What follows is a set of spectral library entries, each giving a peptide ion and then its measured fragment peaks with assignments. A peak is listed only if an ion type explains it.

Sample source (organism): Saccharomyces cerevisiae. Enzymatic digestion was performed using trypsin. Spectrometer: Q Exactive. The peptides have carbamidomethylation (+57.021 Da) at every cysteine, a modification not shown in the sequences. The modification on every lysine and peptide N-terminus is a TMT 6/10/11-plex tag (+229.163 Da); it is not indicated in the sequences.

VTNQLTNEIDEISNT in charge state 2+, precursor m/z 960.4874
216.099 16 y2-H2O
217.083 18 y2-NH3
230.171 100 cleaved tag
301.244 8 a1
303.131 7 y3-H2O
304.115 8 y3-NH3
329.240 17 b1
345.141 4 internal-TNE
358.162 7 internal-EID
430.288 6 b2
544.333 10 b3
644.394 10 a4
672.390 44 b4
757.479 7 a5
785.474 34 b5
868.510 4 b6-H2O
886.521 20 b6
1000.567 14 b7
1101.613 5 a8
1129.609 26 b8
1242.700 4 b9
1357.717 8 b10
1486.769 6 b11
How sure: very high, 99%

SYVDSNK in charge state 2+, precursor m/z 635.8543
136.076 6 imm. Y
230.171 100 cleaved tag
289.208 12 a1
317.203 30 b1
376.276 16 y1
452.272 15 a2
462.256 3 b2-H2O
473.293 3 y2-NH3
480.267 28 b2
490.320 9 y2
551.340 8 a3
559.341 2 y3-H2O
560.327 2 y3-NH3
577.352 43 y3
579.335 14 b3
626.850 4 prec-H2O 2+
674.370 2 y4-H2O
675.353 2 y4-NH3
692.379 22 y4
694.362 51 b4
753.399 1 a5
781.394 8 b5
791.448 14 y5
867.445 3 a6
877.427 2 b6-H2O
895.437 8 b6
954.513 11 y6
How sure: very high, 99%